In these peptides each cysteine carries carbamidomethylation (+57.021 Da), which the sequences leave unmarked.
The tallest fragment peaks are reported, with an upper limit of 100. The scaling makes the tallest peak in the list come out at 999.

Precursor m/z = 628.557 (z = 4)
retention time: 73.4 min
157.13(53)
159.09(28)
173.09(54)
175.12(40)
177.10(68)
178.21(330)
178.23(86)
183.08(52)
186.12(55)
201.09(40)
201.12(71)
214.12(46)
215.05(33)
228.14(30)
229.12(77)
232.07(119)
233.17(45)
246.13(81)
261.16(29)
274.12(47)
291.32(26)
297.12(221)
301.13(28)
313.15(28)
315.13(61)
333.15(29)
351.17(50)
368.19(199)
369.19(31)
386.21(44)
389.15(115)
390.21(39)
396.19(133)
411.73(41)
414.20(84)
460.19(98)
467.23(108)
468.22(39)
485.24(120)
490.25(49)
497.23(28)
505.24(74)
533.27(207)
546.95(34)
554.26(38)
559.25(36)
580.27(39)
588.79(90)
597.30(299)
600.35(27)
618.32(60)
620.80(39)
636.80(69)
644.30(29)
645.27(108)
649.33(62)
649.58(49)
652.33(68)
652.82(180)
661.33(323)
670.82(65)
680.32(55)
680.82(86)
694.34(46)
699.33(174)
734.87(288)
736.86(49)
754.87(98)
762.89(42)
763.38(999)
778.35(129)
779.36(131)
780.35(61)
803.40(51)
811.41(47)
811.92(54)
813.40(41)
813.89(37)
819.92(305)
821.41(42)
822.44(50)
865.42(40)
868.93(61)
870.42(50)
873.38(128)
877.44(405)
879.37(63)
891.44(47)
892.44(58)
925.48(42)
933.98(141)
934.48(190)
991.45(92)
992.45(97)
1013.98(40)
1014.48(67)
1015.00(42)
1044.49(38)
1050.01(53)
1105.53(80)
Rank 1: EANVACLDLGFQQGADSERRFK
Estimated probability: 99%
Chemical formula: C106H167N33O36S
Intensity explained: 62%
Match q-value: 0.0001
Species: Macaca mulatta
Neutral mass: 2510.199 Da
Fragment annotation: y6++ = 411.73; y9++ = 533.27; y10++ = 597.30; y11++ = 661.33; y12++ = 734.87; y12+++ = 490.25; y13++ = 763.38; y14++ = 819.92; y14+++ = 546.95; y15++ = 877.44; y16++ = 933.98; y17++ = 1013.98; b2 = 201.09; b3 = 315.13; b4 = 414.20; b5 = 485.24; b6 = 645.27; b8 = 873.38; y10-NH3++ = 588.79; y11-H2O++ = 652.33; y11-NH3++ = 652.82; y13-NH3++ = 754.87; y14-NH3++ = 811.41; y15-NH3++ = 868.93; b2-H2O = 183.08; b3-H2O = 297.12; b4-H2O = 396.19; b5-H2O = 467.23; a2 = 173.09; internal NV-CO = 186.12; internal LD-CO = 201.12; internal NV = 214.12; internal LD = 229.12; internal AC = 232.07; internal CL-CO = 246.13; internal CL = 274.12; internal GFQ = 333.15; internal CLD = 389.15; internal ACLD = 460.19; y16++ isotope = 934.48; y17++ isotope = 1014.48

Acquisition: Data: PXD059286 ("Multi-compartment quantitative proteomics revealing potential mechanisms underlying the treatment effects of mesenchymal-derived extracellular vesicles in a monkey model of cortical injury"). The sample analysed here came from Macaca mulatta. Sample details: material: depleted plasma; health: cortical injury of primary motor cortex; time: 14 days after injury (before second infusion). Proteins were digested with trypsin. For these measurements the instrument was Orbitrap Fusion Lumos and fragmentation was done by HCD.